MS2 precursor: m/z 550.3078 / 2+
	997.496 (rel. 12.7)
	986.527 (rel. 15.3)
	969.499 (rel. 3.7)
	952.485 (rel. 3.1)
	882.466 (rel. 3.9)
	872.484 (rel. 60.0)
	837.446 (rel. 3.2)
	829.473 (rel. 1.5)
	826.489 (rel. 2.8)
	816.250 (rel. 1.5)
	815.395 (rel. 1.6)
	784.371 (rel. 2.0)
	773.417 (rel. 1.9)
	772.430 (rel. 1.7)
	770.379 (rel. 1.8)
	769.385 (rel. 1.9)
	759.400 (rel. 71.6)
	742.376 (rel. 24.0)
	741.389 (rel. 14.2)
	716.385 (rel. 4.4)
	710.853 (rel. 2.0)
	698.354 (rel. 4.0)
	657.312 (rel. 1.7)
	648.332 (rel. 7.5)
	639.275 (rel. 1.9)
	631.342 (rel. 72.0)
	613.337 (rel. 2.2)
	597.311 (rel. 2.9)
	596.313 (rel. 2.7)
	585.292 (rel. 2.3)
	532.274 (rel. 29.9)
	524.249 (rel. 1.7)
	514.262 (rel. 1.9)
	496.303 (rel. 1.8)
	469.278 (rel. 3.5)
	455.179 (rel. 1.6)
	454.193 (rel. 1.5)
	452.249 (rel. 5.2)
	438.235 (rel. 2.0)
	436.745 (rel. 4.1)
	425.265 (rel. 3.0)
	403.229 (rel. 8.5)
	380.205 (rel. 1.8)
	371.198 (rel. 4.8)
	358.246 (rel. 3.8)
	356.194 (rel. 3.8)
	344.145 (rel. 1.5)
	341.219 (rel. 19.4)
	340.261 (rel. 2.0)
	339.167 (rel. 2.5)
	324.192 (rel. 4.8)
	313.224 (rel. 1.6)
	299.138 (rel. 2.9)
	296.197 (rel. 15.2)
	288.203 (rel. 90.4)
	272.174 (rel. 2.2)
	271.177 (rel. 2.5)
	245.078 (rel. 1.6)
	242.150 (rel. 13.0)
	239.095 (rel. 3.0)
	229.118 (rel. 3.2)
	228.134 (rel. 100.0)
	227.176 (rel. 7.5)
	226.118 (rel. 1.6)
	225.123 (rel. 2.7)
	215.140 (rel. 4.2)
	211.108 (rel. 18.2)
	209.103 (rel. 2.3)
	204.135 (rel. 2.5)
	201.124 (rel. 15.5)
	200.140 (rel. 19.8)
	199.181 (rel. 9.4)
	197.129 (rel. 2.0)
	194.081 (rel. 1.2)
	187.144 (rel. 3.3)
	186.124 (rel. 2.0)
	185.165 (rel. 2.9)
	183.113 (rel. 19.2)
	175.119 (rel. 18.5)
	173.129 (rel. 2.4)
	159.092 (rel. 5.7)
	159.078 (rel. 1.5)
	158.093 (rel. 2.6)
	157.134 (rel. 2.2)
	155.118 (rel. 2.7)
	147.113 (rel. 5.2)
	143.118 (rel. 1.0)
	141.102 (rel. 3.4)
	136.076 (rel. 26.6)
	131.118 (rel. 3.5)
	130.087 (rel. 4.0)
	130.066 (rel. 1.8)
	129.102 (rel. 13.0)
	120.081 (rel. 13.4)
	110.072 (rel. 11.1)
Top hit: LNIQVEDIR
Reliability: 99%
Formula: C47H82N14O16
Monoisotopic mass: 1098.6033 Da
Explained intensity: 70%
Bond coverage: 8 of 8
From protein: Lysyl oxidase homolog 2 (LOXL2, Q9Y4K0)
Taxon: Homo sapiens
Fragment assignments:
228.134  b2
288.203  y2
631.342  y5
759.400  y6
872.484  y7
532.274  y4
742.376  y6-NH3
200.140  a2
341.219  b3
175.119  y1
211.108  b2-NH3
201.124  int. VE-CO
986.527  y8
741.389  y6-H2O
242.150  int. IQ
403.229  y3
452.249  b4-NH3
371.198  y6-H2O^2
324.192  b3-NH3
436.745  y7^2
356.194  int. NIQ
969.499  y8-NH3
469.278  b4
229.118  int. VE
158.093  y1-NH3
271.177  y2-NH3
613.337  y5-H2O
514.262  y4-H2O
380.205  y6^2
245.078  int. ED
313.224  a3
344.145  int. VED

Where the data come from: Taxon: Homo sapiens. Ion dissociation was performed by HCD.